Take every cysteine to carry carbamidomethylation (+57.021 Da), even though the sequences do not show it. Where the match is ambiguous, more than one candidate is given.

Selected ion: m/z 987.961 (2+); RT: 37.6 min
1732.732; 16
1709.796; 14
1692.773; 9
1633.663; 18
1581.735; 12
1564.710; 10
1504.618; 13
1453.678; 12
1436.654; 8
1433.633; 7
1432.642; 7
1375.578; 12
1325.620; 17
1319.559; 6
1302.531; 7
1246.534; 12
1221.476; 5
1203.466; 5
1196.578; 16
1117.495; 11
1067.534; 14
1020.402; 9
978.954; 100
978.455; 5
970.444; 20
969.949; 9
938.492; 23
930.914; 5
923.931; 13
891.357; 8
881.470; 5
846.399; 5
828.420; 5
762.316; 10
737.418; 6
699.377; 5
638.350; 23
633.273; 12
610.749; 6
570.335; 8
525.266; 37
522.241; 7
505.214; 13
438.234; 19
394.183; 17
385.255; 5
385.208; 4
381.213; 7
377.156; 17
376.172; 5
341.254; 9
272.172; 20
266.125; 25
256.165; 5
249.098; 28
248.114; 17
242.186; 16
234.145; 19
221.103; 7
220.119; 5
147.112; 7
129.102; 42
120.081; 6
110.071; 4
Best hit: QHQQQEEEGGSVLSGFSK, 99%
Modified residues: none
Chemical formula: C82H127N25O32
Share of listed intensity explained: 74%
From protein: Cupin type-1 domain-containing protein (GLYMA_13G123500, A0A0R0GMV1)
Species: Glycine max
Precursor neutral mass: 1973.907 Da
Order not shown by the fragments: G10-S11
Peak labels:
mz,ion
110.071,imm. H
120.081,imm. F
129.102,y(1)-H2O
147.112,y(1)
234.145,y(2)
248.114,b(2)-H2O
249.098,b(2)-NH3
266.125,b(2)
376.172,b(3)-H2O
377.156,b(3)-NH3
381.213,y(3)
394.183,b(3)
438.234,y(4)
505.214,b(4)-NH3
522.241,b(4)
525.266,y(5)
610.749,b(11)-H2O(2+)
633.273,b(5)-NH3
638.350,y(6)
737.418,y(7)
762.316,b(6)-NH3
846.399,y(16)-H2O(2+)
881.470,y(9)
891.357,b(7)-NH3
923.931,y(17)(2+)
938.492,y(10)
978.954,prec-H2O(2+)
1020.402,b(8)-NH3
1067.534,y(11)
1196.578,y(12)
1221.476,b(11)-NH3
1319.559,b(12)-H2O
1325.620,y(13)
1432.642,b(13)-H2O
1433.633,b(13)-NH3
1436.654,y(14)-NH3
1453.678,y(14)
1564.710,y(15)-NH3
1581.735,y(15)
1692.773,y(16)-NH3
1709.796,y(16)

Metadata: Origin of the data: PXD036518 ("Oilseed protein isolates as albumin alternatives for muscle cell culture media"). Sample conditions: organism: Glycine max; material: soybean protein isolate; extract: alkaline extraction, acid precipitation, soluble at pH 7.2, ultrafiltration 3 kDa. Digested with trypsin. Acquired on Orbitrap Exploris 480 with HCD.